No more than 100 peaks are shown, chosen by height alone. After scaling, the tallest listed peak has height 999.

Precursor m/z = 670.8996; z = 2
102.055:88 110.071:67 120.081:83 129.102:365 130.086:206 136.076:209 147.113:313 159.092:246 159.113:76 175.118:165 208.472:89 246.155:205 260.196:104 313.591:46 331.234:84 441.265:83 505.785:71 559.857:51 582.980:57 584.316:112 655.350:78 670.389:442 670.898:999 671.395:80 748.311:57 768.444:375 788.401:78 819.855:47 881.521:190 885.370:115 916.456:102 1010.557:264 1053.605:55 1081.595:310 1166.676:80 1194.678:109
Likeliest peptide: ARQLDALLEALK
Estimated confidence: near certain
PTMs: none | Chemical formula: C59H105N17O18 | Theoretical neutral mass: 1339.7823 Da | Precursor error: +1.7 ppm | Explained intensity: 64% | Cleavages seen: 7 of 11 | Protein: Laminin subunit beta-2 (LAMB2, P55268) | Taxon: Homo sapiens | Precursor neutral mass: 1339.785 Da
Fragment annotation: precursor^2 at 670.898, b7 at 768.444, y1-18 at 129.102, y1 at 147.113, b10 at 1081.595, b9 at 1010.557, y1-17 at 130.086, b8 at 881.521, b5 at 584.316, b11 at 1194.678, y2 at 260.196, imm(E) at 102.055, y3 at 331.234, b8^2 at 441.265, precursor^2 isotope at 671.395, b6 at 655.350, b9^2 at 505.785, a10 at 1053.605

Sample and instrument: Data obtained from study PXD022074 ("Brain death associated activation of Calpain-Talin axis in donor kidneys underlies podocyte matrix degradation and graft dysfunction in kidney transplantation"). Sample: Homo sapiens. Conditions of this sample: run type: fraction series; material: kidney cortex biopsy, pooled; fraction: gel slice 05. The proteins underwent trypsin digestion. Acquisition instrument: Q Exactive HF.